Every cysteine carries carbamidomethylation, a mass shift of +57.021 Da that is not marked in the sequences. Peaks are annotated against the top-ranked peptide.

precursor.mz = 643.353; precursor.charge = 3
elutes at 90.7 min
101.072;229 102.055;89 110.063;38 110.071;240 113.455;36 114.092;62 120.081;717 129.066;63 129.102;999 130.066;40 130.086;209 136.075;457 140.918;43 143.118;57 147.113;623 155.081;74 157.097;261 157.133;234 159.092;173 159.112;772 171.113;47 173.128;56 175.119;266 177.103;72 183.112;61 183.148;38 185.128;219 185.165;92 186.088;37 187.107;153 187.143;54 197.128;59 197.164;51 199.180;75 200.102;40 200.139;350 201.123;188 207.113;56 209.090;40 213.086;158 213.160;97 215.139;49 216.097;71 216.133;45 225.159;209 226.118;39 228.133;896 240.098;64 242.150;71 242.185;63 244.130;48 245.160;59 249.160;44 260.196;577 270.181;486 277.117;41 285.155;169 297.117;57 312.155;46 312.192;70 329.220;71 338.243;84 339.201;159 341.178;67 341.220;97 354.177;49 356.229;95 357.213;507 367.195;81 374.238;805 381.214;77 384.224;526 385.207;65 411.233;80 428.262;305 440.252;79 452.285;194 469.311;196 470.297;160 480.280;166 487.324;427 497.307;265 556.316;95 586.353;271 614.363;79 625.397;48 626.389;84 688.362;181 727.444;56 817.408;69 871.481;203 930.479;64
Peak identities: 129.10 is y1-H2O; 374.24 is y3; 147.11 is y1; 260.20 is y2; 357.21 is y3-NH3; 101.07 is immonium Q; 130.09 is y1-NH3; 688.36 is y6; 341.22 is b3; 213.16 is b2; 556.32 is b5; 356.23 is y3-H2O; 185.17 is a2; 102.06 is immonium E; 817.41 is y7; 930.48 is y8; 242.19 is y2-H2O
Ranked matches:
1) VLQSQLDTLLEGQENIK, very strong, 99%
Mods: none
Molecular formula: C83H142N22O30
Monoisotopic mass: 1927.0262 Da
Intensity explained: 30%
Bonds covered: 9 of 16
Protein match: Tripartite motif-containing protein 2 (TRIM2, A0ABI7ZAH0)
Protein positions: 236-252
Taxon: Felis catus
Measured neutral mass: 1927.037 Da
Residues the ladder does not order: V1-L2, S4-Q5, L6-L9, G12-E14

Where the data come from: Biological source: Felis catus. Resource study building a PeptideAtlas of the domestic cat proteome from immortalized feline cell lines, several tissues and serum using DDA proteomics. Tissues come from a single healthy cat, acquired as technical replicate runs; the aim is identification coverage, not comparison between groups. Proteolysis was carried out with trypsin. Acquisition details: instrument Q Exactive HF, fragmentation HCD.